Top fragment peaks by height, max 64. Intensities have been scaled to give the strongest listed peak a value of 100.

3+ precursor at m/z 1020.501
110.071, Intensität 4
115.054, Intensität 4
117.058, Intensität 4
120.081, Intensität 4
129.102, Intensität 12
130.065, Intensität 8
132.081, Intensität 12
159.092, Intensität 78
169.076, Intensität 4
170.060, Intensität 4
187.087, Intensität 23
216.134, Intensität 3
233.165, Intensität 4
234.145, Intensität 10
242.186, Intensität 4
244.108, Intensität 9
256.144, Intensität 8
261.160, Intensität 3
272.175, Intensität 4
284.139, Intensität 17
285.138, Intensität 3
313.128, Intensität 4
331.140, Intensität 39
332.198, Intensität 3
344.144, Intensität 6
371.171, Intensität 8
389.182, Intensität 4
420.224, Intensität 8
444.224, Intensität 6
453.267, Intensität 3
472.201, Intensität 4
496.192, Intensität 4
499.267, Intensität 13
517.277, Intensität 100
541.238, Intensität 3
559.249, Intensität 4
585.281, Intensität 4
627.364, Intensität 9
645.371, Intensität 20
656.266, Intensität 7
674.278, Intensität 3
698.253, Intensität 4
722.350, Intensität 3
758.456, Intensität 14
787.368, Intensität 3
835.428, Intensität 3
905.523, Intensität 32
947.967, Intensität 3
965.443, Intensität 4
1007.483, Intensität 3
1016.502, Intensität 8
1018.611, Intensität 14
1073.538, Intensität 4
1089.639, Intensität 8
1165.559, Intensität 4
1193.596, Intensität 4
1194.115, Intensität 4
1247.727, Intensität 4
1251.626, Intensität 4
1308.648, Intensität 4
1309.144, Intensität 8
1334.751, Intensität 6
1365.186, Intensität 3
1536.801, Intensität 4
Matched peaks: 234.145 is y2 +SK, 420.224 is y3 +W, 517.277 is y4 +P, 645.371 is y5 +K, 758.456 is y6 +L, 905.523 is y7 +F, 453.267 is y7++, 1018.611 is y8 +I, 1089.639 is y9 +A, 1247.727 is y11 +GT, 1334.751 is y12 +S, 1536.801 is y14 +SD, 947.967 is y17++ +GWD, 1016.502 is y18++ +H, 1193.596 is y21++ +LQI, 1308.648 is y23++ +DD, 1365.186 is y24++ +L, 331.140 is b3 +SGW, 444.224 is b4 +L, 559.249 is b5 +D, 674.278 is b6 +D, 787.368 is b7 +L, 1165.559 is b10 +QIH, 129.102 is y1-H2O, 216.134 is y2-H2O, 499.267 is y4-H2O, 627.364 is y5-H2O, 1007.483 is y18-H2O++, 313.128 is b3-H2O, 541.238 is b5-H2O, 656.266 is b6-H2O, 233.165 is IF-CO internal, 242.186 is LK internal, 244.108 is GW internal, 256.144 is PW-CO internal, 261.160 is IF internal, 284.139 is PW internal, 332.198 is AIF internal, 344.144 is LDD internal, 371.171 is PWS internal, 472.201 is DDLQ internal, 496.192 is HGWD internal, 110.071 is imm(H), 120.081 is imm(F), 159.092 is imm(W), 1309.144 is y23++ iso1
Possible peptides:
  SGWLDDLQIHGWDSDSGTAIFLKPWSK (confident, 99%)
Bonds covered: 18 of 26 | Protein's organism: Homo sapiens | Order not shown by the fragments: S1-W3, Q8-I9, G11-D13, S14-D15, G17-T18, S26-K27

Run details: Organism: Homo sapiens. The fragments were produced by HCD.